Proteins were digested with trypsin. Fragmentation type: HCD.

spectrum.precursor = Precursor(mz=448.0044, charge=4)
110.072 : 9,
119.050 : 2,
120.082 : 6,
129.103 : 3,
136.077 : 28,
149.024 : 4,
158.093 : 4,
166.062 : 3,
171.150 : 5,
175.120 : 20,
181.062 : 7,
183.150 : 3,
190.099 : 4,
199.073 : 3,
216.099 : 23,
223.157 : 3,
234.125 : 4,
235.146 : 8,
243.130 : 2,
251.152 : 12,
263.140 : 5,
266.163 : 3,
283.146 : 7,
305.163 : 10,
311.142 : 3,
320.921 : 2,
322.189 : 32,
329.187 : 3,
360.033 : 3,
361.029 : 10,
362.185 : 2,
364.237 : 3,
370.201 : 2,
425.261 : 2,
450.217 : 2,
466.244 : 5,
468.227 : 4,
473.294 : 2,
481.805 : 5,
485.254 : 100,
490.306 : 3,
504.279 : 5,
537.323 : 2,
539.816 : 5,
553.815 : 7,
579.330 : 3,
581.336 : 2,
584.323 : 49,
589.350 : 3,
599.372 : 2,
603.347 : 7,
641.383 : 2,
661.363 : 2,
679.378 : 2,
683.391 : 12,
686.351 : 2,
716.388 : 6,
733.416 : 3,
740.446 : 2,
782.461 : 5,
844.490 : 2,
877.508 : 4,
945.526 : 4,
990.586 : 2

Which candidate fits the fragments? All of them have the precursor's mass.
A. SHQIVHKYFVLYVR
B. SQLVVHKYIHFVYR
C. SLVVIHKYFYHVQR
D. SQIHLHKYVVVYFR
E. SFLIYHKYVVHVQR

The answer is D, SQIHLHKYVVVYFR.

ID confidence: firm
Assigned peaks: 175.120: y1 | 322.189: y2 | 485.254: y3 | 243.130: y3^2 | 584.323: y4 | 683.391: y5 | 782.461: y6 | 945.526: y7 | 216.099: b2 | 329.187: b3 | 466.244: b4 | 579.330: b5 | 716.388: b6 | 844.490: b7 | 504.279: b8^2 | 553.815: b9^2 | 603.347: b10^2 | 158.093: y1-17 | 305.163: y2-17 | 468.227: y3-17 | 199.073: b2-17 | 223.157: IH-28 internal | 235.146: YV-28 internal | 251.152: IH internal | 263.140: YV internal | 266.163: HK internal | 283.146: YF-28 internal | 311.142: YF internal | 364.237: IHL internal | 490.306: KYVV internal | 110.072: H immonium | 120.082: F immonium | 136.077: Y immonium